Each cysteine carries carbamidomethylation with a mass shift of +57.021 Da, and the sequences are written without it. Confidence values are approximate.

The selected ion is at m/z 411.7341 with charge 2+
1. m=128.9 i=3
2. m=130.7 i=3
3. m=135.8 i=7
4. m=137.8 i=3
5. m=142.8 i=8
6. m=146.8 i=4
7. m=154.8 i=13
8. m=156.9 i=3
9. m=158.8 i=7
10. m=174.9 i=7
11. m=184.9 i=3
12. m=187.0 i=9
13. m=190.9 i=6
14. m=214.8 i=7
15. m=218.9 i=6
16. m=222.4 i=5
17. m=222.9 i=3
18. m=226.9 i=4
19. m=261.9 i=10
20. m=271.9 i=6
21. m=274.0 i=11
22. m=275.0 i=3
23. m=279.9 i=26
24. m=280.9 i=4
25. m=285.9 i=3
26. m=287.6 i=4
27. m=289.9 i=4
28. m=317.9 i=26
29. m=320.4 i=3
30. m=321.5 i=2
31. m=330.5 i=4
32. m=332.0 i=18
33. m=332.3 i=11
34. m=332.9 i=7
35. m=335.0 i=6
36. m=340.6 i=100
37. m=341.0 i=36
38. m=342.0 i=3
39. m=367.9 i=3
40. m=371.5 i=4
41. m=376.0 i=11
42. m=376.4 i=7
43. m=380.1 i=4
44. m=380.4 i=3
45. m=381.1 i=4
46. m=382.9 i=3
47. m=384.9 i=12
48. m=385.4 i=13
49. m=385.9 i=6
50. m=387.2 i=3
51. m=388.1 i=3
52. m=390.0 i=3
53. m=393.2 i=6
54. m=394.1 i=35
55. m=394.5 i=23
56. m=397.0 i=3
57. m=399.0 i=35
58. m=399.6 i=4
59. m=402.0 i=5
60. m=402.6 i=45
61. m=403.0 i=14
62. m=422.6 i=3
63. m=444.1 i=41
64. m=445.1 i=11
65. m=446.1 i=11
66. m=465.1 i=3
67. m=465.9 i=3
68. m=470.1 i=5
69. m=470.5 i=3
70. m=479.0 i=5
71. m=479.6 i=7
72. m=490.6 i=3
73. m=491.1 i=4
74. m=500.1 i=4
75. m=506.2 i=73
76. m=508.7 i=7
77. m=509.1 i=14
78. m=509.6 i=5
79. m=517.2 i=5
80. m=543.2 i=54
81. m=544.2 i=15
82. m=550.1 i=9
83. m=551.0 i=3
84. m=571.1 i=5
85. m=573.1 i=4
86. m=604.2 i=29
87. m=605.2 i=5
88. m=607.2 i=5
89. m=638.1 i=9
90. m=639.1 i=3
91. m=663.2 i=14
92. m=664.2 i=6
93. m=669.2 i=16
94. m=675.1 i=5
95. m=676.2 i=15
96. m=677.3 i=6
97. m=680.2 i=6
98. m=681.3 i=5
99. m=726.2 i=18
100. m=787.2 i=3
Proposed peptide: AAHPWLK (prob. 80%); something unlisted (prob. 20%)
Measured neutral mass: 821.454 Da
Fragment ions: {"b2+": 142.8, "y1+": 146.8, "b3-H2O+": 261.9, "b3+": 279.9, "y5++": 340.6, "precursor-H2O++": 402.6, "y3+": 446.1, "y4+": 543.2, "y4+ isotope": 544.2, "y5-NH3+": 663.2, "y5-NH3+ isotope": 664.2, "b6+": 676.2, "b6+ isotope": 677.3, "y5+": 680.2}

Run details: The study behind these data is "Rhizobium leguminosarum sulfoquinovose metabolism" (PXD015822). Species sampled: Rhizobium cf. leguminosarum. Sample details: material: whole cell lysate; treatment: sulfoquinovose. Cleavage enzyme: trypsin. Fragment spectra were generated by CID and measured on LTQ Orbitrap Elite. Expect fragment mass errors of up to 0.5 m/z.